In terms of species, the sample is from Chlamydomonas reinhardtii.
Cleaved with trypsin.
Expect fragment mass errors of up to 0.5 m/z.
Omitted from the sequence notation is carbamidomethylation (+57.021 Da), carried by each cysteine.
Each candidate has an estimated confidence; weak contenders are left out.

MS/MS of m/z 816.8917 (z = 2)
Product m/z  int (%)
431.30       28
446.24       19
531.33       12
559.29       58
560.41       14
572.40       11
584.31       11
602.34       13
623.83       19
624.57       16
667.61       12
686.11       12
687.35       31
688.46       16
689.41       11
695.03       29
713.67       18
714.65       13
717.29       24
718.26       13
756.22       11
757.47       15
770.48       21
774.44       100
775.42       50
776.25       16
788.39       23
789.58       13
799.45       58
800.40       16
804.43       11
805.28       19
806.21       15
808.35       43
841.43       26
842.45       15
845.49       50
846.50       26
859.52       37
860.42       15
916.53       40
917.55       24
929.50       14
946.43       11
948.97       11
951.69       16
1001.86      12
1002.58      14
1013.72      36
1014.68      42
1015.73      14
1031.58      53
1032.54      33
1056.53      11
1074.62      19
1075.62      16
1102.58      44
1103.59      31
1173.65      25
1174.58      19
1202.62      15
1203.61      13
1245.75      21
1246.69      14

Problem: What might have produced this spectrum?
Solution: MLGSAAADAASQQQQR - very high

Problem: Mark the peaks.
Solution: y(3) = 431.30 | b(6) = 531.33 | y(4) = 559.29 | y(4) M+1 = 560.41 | b(7)-18 = 584.31 | b(7) = 602.34 | y(5) = 687.35 | y(5) M+1 = 688.46 | y(14)(2+) = 695.03 | b(8) = 717.29 | b(8) M+1 = 718.26 | b(9)-18 = 770.48 | y(6) = 774.44 | y(6) M+1 = 775.42 | b(9) = 788.39 | b(9) M+1 = 789.58 | p-18(2+) = 808.35 | b(10)-18 = 841.43 | b(10)-18 M+1 = 842.45 | y(7) = 845.49 | y(7) M+1 = 846.50 | b(10) = 859.52 | b(10) M+1 = 860.42 | y(8) = 916.53 | y(8) M+1 = 917.55 | b(11) = 946.43 | y(9) = 1031.58 | y(9) M+1 = 1032.54 | b(12)-18 = 1056.53 | b(12) = 1074.62 | b(12) M+1 = 1075.62 | y(10) = 1102.58 | y(10) M+1 = 1103.59 | y(11) = 1173.65 | y(11) M+1 = 1174.58 | b(13) = 1202.62 | b(13) M+1 = 1203.61

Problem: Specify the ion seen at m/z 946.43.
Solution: m/z 946.43 is b(11): the first 11 residues (MLGSAAADAAS), charge 1+.